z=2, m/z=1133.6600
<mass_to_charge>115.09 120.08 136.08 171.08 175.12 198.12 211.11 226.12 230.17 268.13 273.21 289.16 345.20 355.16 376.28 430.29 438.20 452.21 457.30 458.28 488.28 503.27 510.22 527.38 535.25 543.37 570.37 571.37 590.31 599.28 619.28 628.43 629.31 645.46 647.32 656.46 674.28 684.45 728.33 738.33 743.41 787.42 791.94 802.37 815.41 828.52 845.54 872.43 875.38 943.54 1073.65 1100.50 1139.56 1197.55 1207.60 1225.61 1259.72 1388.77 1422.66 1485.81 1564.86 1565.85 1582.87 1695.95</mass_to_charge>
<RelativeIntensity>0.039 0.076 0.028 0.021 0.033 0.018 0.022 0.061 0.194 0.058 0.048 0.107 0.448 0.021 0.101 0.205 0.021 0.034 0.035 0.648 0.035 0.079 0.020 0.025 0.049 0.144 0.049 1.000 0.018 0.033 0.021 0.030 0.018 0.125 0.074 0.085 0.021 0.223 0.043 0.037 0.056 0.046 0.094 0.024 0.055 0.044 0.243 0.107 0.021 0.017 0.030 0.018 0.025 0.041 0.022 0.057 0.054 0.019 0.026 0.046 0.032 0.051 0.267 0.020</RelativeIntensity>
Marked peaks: y1 = 376.28, y3 = 645.46, y5 = 845.54, y7 = 1073.65, y9 = 1259.72, y10 = 1388.77, y11 = 1485.81, y11++ = 743.41, y12 = 1582.87, y12++ = 791.94, y13 = 1695.95, b1 = 345.20, b2 = 458.28, b3 = 571.37, b4 = 684.45, y3-NH3 = 628.43, y5-NH3 = 828.52, y6-NH3 = 943.54, y12-H2O = 1564.86, y12-NH3 = 1565.85, a2 = 430.29, a3 = 543.37, a4 = 656.46, int PPEGE = 510.22, tag ion = 230.17
Putative IDs:
1) [TMT6plex]-DILIPPEGELDAELRK[TMT6plex]: 99%
Modifications: a TMT 6/10/11-plex tag on the N-terminus and a TMT 6/10/11-plex tag on K16; Theoretical neutral mass: 2265.2986 Da; Explained intensity: 73%; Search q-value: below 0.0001; Protein: Titin (Ttn, A2ASS6)

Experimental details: Taxon: Mus musculus. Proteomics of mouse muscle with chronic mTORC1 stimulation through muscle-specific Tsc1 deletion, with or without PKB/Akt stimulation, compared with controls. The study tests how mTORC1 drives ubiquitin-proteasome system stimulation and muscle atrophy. Recorded for this sample: material: skeletal muscle. The sample was digested using trypsin. Tandem mass spectra were obtained on Q Exactive HF.